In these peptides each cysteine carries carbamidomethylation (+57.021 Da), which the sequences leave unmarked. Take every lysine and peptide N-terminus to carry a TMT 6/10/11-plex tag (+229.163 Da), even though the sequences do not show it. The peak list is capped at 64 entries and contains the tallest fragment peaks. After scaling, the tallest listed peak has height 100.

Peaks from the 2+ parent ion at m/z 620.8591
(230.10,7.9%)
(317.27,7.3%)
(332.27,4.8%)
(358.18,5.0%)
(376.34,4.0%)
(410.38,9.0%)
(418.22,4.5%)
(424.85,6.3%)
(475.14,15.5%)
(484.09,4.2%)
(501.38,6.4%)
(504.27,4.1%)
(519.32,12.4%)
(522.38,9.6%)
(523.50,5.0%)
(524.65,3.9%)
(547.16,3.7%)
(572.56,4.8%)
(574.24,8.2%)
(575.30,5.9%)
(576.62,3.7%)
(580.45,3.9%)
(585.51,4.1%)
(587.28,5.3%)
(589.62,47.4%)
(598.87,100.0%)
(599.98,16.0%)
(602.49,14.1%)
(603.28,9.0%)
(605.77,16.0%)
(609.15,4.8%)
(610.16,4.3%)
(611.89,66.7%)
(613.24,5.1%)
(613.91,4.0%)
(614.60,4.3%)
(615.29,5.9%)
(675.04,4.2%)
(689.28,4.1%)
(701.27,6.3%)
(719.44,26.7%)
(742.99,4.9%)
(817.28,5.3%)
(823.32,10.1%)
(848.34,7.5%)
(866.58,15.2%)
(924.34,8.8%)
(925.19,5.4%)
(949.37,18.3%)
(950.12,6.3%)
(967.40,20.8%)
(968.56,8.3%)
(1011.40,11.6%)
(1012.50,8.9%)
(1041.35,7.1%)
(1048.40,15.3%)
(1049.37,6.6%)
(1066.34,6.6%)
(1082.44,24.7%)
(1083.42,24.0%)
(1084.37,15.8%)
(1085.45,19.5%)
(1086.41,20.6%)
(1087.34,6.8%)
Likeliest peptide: STTVTFTVR
ID confidence: 99%
Modified residues: only the fixed ones
Molecular formula: C52[13C]4H94N13[15N]O17
Calculated monoisotopic mass: 1239.7026 Da
Precursor error: +0.8 ppm
Matched intensity: 28%
Ions assigned:
611.89	prec-H2O^2+
719.44	b5
967.40	b7
866.58	b6
519.32	b3
823.32	y7
522.38	y4
924.34	y8
968.56	b7 isotope
317.27	b1
501.38	b3-H2O
925.19	y8 isotope
358.18	y3-NH3
418.22	b2
504.27	y4-H2O

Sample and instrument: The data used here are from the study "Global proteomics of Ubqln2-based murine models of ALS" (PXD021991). Species in the dataset: Homo sapiens and Mus musculus. Sample details: material: hippocampus; tmt channels: Ubqln2 knockout and wild type littermates mixed; method: TMT10-plex SPS-MS3, Orbitrap Fusion; fraction: 7. Cleavage enzyme: trypsin. Dissociation method: CID. Fragments were measured at unit resolution, so match them within 0.5 m/z.